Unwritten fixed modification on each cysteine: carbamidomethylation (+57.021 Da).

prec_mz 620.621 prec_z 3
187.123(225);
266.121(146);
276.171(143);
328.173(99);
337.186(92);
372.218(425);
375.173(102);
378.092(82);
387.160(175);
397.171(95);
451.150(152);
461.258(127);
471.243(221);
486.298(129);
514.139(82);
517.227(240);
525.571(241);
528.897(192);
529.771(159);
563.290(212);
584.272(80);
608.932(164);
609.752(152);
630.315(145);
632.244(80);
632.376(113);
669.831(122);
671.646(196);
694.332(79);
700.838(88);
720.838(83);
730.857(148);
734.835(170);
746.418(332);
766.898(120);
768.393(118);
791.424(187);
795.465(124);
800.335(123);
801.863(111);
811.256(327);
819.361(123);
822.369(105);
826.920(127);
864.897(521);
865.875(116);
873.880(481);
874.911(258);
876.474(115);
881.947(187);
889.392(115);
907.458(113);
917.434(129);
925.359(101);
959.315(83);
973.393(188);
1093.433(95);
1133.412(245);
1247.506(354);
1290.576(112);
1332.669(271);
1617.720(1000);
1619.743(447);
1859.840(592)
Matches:
  IECGCQHTQGGFIPAGK (confidence 0.90)
Molecular formula: C78H122N24O25S2
Calculated monoisotopic mass: 1858.8454 Da
Intensity explained: 26%
Bond coverage: 6 of 16
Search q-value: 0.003
Measured neutral mass: 1858.841 Da
Order not fixed by the main ion series: C3-G4, C5-Q9, F12-I13, P14-K17
Fragment assignments:
| m/z | ion |
|---|---|
| 372.218 | y4 |
| 375.173 | a3 |
| 632.376 | y6 |
| 700.838 | y13²⁺ |
| 720.838 | y14-NH3²⁺ |
| 746.418 | y8 |
| 873.880 | y16²⁺ |
| 1617.720 | y15 |
| 1859.840 | prec |

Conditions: Sample origin: Mus musculus. Digestion: trypsin. Which instrument? timsTOF Pro. Where isotope peaks gave a fragment's charge, it was converted to its singly charged m/z.